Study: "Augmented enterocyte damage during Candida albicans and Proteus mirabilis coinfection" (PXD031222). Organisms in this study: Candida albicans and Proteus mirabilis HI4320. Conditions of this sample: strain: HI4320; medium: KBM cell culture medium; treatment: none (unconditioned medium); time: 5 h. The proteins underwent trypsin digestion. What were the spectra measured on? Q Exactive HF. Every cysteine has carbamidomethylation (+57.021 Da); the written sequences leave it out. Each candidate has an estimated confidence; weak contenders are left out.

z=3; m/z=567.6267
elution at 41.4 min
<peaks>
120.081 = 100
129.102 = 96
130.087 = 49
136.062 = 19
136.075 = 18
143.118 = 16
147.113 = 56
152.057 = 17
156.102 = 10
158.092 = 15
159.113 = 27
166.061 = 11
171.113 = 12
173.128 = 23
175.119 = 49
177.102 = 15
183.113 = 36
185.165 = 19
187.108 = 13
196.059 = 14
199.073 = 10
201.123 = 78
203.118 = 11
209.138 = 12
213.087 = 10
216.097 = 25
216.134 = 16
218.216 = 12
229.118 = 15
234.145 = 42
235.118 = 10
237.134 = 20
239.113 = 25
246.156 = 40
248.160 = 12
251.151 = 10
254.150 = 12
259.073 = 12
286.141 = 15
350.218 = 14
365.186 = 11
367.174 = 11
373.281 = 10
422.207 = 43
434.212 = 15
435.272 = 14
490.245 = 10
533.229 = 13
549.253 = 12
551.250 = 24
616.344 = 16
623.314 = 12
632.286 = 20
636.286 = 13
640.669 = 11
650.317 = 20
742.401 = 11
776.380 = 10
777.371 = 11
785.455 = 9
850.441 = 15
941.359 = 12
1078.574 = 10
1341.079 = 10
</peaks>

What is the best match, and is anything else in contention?
VSQGITHQSIVEGMSK (99%)

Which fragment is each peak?
129.102  y1-H2O
130.087  y1-NH3
147.113  y1
159.113  a2
187.108  b2
216.134  y2-H2O
234.145  y2
286.141  internal-VEG
365.186  y3
367.174  internal-THQ
422.207  y4
551.250  y5
650.317  y6
850.441  y8

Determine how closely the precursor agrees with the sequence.
That is an error of +1.1 ppm, since the calculated m/z is 567.6260.

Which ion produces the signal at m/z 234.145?
m/z 234.145 represents y2, namely the last 2 residues (SK), charge 1+.

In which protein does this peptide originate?
Dihydrofolate synthase/folylpolyglutamate synthase (folC, B4EZF4, Proteus mirabilis), residues 276 to 291.

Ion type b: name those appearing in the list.
b2.